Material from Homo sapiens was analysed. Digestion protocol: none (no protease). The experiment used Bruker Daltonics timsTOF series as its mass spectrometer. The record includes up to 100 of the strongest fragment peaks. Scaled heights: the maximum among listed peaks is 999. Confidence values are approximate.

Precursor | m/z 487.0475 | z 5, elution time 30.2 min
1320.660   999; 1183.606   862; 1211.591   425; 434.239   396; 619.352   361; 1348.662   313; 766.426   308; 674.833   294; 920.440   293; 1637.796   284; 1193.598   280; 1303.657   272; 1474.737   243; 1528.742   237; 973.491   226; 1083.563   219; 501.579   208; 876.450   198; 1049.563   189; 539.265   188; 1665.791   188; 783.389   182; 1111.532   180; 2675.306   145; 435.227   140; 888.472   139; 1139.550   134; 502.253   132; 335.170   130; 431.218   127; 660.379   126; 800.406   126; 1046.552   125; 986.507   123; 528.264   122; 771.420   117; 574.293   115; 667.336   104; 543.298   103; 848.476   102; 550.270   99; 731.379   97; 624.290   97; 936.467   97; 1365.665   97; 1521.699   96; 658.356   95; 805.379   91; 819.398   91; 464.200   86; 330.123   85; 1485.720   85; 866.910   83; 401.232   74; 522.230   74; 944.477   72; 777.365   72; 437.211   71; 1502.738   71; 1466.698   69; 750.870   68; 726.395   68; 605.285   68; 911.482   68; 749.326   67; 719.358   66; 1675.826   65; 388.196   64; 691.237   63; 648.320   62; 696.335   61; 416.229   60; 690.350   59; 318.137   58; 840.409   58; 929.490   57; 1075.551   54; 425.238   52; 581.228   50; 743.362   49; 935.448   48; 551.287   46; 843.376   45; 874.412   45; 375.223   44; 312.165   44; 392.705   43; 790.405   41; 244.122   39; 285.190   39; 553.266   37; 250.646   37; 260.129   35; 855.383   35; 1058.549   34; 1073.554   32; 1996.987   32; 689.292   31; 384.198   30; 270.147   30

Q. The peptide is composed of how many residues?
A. The peptide has 20 residues.

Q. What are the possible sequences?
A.
#1 HHRINFDKYHPGYFGKVGMK, 99%

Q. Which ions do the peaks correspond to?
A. 285.19 [int(GKV)], 335.17 [y3], 416.23 [y4-H2O], 431.22 [b3], 434.24 [y4], 501.58 [b12+++], 522.23 [int(PGYFG)], 619.35 [y6], 658.36 [b5], 674.83 [b10++], 743.36 [b12-NH3++], 766.43 [y7], 805.38 [y14-NH3++], 920.44 [b7], 929.49 [y8], 935.45 [b15++], 944.48 [y16++], 986.51 [y9], 1083.56 [y10], 1183.61 [a9], 1193.60 [b9-H2O], 1211.59 [b9], 1320.66 [a10], 1348.66 [b10], 1474.74 [a12], 1485.72 [b12-NH3], 1502.74 [b12], 1637.80 [a13], 1665.79 [b13]

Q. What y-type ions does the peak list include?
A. y3, y4, y6, y7, y8, y9, y10 and y16.

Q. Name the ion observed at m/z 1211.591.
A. The peak at m/z 1211.591 is assigned to b9, which represents the first 9 residues (HHRINFDKY), charge 1+.

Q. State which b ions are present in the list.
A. b3, b5, b7, b9, b10, b12, b13 and b15.